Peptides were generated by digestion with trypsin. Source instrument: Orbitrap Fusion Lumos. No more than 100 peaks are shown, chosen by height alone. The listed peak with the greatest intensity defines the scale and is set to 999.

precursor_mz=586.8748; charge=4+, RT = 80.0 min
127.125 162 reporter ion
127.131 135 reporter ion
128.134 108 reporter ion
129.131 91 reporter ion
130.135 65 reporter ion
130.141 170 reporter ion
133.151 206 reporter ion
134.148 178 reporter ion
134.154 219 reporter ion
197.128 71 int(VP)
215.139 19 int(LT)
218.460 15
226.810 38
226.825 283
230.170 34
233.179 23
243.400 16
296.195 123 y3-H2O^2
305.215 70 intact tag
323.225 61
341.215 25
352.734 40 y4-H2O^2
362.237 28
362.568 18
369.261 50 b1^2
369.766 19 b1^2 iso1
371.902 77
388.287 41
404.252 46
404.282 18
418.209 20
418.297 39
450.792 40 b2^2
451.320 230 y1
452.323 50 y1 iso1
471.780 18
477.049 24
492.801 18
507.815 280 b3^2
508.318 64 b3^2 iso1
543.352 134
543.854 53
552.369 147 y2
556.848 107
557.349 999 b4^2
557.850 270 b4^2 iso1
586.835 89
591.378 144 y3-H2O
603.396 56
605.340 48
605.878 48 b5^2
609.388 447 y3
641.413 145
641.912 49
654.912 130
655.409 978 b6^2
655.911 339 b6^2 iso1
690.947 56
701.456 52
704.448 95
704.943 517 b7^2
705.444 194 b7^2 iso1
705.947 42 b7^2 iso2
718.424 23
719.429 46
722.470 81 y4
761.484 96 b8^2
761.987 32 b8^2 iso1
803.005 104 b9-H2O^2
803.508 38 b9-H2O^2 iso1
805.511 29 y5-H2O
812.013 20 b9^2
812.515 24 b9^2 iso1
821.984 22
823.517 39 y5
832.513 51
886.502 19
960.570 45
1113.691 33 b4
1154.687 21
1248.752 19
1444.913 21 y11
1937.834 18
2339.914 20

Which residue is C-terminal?
Residue: lysine (K).

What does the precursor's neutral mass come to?
2343.470 Da = 4 × (m/z − 1.00728).

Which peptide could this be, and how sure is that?
* (tmtpro)-K(tmtpro)YNVPVVLTLGTK(tmtpro) 99%